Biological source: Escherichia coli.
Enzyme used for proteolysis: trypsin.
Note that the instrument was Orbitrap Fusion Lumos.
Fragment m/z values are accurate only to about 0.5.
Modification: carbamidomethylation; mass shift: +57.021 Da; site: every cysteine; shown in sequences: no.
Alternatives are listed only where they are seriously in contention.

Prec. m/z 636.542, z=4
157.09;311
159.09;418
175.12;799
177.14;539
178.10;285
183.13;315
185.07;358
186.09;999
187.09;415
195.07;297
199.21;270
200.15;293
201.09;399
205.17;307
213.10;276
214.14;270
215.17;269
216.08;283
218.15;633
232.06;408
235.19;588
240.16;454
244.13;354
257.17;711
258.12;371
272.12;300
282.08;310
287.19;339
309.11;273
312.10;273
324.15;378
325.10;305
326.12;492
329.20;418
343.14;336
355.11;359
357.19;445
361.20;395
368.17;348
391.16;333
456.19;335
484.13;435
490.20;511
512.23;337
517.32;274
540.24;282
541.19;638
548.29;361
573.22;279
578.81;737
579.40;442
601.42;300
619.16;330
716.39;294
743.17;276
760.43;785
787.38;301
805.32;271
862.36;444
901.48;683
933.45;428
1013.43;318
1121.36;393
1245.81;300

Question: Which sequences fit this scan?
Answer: FGAKLENVSVGCCGMAGTYGHEAK
Est. probability: 99%

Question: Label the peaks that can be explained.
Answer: 177.14 (a2) | 200.15 (y2-18) | 205.17 (b2) | 218.15 (y2) | 484.13 (y4) | 517.32 (b5) | 541.19 (y5) | 760.43 (b7) | 805.32 (y7) | 862.36 (y8) | 933.45 (y9) | 1121.36 (y11)

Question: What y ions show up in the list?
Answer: y2, y4, y5, y7, y8, y9 and y11.

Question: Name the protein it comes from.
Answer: D-2-hydroxyglutarate dehydrogenase (ydiJ, P77748), residues 939 to 962.

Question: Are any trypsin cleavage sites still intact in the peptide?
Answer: Cleavage was missed after K4, for a total of 1.